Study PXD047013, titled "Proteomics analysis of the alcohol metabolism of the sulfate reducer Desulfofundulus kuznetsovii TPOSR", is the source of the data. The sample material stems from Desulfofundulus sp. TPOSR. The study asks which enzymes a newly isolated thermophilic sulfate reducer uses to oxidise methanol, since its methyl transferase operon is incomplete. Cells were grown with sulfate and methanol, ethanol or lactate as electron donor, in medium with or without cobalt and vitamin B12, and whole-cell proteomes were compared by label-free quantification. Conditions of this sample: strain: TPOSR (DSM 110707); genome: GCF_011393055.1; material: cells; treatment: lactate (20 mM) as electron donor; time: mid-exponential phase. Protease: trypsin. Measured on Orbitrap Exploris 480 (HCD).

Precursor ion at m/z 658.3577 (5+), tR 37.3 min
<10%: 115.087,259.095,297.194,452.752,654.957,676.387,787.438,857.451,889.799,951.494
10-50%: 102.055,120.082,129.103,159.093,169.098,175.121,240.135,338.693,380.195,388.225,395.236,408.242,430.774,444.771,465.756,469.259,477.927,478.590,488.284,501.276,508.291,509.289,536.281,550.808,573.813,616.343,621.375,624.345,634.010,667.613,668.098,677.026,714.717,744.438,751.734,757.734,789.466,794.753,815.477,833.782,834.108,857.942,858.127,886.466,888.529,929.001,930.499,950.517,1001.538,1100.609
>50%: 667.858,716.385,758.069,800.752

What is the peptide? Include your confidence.
IKHEIPAVEELEKGPWPSFVADAKQEALR (confident, 99%)

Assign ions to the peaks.
imm(E) = 102.06, imm(F) = 120.08, imm(W) = 159.09, internal PA = 169.10, y1 = 175.12, internal EE = 259.10, internal HEI = 380.20, b7^2 = 395.24, y7^2 = 408.24, b8^2 = 444.77, y8^2 = 465.76, internal KGPW = 469.26, y13^3 = 477.93, y4 = 488.28, y9^2 = 501.28, b4 = 508.29, b9^2 = 509.29, y10^2 = 550.81, b10^2 = 573.81, y5 = 616.34, b5 = 621.38, y11^2 = 624.35, y17^3 = 634.01, p-NH3^5 = 654.96, y12^2 = 667.86, y18^3 = 677.03, y19^3 = 714.72, y13^2 = 716.39, y6 = 744.44, y20^3 = 757.73, y20^3 13C = 758.07, b14^2 = 787.44, b7 = 789.47, y21^3 = 800.75, y7 = 815.48, y23^3 = 857.45, y15^2 = 857.94, y16^2 = 886.47, b8 = 888.53, y24^3 = 889.80, b16^2 = 929.00, y8 = 930.50, y17^2 = 950.52, y9 = 1001.54, y10 = 1100.61

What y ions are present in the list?
y1, y4, y5, y6, y7, y8, y9, y10, y11, y12, y13, y15, y16, y17, y18, y19, y20, y21, y23 and y24.

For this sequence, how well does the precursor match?
With a calculated m/z of 658.3543, the error comes to +5.2 ppm.